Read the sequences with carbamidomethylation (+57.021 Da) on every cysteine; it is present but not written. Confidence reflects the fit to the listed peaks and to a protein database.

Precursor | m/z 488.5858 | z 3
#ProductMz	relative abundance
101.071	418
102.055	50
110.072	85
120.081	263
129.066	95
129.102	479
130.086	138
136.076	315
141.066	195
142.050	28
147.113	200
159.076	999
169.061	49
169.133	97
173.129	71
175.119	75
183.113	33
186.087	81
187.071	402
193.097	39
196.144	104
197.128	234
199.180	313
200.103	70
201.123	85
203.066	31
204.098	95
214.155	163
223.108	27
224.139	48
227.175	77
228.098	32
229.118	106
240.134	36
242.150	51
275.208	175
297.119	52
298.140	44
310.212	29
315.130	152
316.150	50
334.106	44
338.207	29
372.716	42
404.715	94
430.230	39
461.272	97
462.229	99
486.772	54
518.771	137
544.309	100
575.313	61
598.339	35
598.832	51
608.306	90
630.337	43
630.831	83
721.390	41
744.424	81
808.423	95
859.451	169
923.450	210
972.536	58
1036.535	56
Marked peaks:
y1 +K 147.113
y2 +K 275.208
y4 +GE 461.272
y5 +M[Oxidation] 608.306
y6 +L 721.390
y7 +S 808.423
y7 2+ 404.715
y8 +D 923.450
y8 2+ 462.229
y9 +I 1036.535
y9 2+ 518.771
y10 2+ +I 575.313
b2 +DA 187.071
b3 +Q 315.130
y1-H2O 129.102
y1-NH3 130.086
y5-CH4SO 544.309
y7-CH4SO 744.424
y7-CH4SO 2+ 372.716
y8-CH4SO 859.451
y8-CH4SO 2+ 430.230
y9-CH4SO 972.536
y9-CH4SO 2+ 486.772
y11-H2O 2+ 630.337
y11-NH3 2+ 630.831
b2-H2O 169.061
b3-H2O 297.119
a2 159.076
internal SL-CO 173.129
internal SL-H2O 183.113
internal II-CO 199.180
internal AQ 200.103
internal SL 201.123
internal DS 203.066
internal QI-CO 214.155
internal II 227.175
internal ID 229.118
internal QI 242.150
internal IDS-H2O 298.140
internal IDS 316.150
internal M[Oxidation]GE 334.106
imm. Q 101.071
imm. E 102.055
Proposed sequence: DAQIIDSLM[Oxidation]GEKK (0.99)
Modified residues: oxidation on M9
Formula: C61H106N16O23S
Calculated monoisotopic mass: 1462.7337 Da
Precursor error: +1.2 ppm
Explained intensity: 75%
Protein: Polyribonucleotide nucleotidyltransferase (pnp, B6ENE6)
Location: 362-374
Precursor neutral mass: 1462.736 Da

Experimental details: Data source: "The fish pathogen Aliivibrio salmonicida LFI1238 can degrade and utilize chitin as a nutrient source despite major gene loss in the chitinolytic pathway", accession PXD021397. The biological source of the sample is Aliivibrio salmonicida LFI1238. Sample details: strain: LFI1238; medium: minimal medium with 1% beta-chitin as sole carbon source; time: mid-exponential phase. Enzymatic digestion was performed using trypsin. For these measurements the instrument was Q Exactive and fragmentation was done by HCD.